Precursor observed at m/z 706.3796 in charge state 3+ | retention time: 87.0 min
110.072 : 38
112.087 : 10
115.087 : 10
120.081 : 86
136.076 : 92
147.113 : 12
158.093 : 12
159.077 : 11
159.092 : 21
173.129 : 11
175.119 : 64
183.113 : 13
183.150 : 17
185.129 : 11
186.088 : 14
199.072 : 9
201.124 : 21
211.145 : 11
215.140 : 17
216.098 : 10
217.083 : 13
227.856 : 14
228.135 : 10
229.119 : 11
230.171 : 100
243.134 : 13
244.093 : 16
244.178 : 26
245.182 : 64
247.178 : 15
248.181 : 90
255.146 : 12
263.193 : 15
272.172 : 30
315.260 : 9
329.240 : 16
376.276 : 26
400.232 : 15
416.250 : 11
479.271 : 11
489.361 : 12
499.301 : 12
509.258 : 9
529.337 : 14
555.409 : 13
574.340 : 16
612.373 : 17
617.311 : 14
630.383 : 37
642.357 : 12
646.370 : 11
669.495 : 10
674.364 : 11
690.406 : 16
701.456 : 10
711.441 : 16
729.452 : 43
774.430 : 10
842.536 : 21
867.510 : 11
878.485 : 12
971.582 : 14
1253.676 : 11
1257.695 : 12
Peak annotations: 112.087 is Imm-R-NH3, 120.081 is Imm-F, 158.093 is y1-NH3, 159.092 is Imm-W, 175.119 is y1, 230.171 is whole tag, 255.146 is y2-NH3, 272.172 is y2, 400.232 is y3, 416.250 is b1, 499.301 is y4, 509.258 is y8(2+), 529.337 is b2, 612.373 is b3-H2O, 630.383 is b3, 646.370 is y5, 701.456 is a4, 711.441 is b4-H2O, 729.452 is b4, 774.430 is y6, 842.536 is b5, 971.582 is b6
Putative peptide: (tmt)-WLTVIEEQDQFVQPR
Estimated confidence: almost certain, 99%
Elemental formula: C94[13C]4H150N23[15N]O28; Bond coverage: 13 of 14; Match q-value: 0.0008; Measured neutral mass: 2116.117 Da; Residues whose order the peaks leave open: Q8-D9

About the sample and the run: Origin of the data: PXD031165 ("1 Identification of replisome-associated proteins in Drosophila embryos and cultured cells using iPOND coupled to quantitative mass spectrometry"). This one is from Drosophila melanogaster. Conditions of this sample: extract: iPOND streptavidin pull-down of EdU-labelled nascent chromatin; multiplexed conditions: EdU pulse and thymidine chase replicates. Digestion enzyme: trypsin. Fragmented using HCD.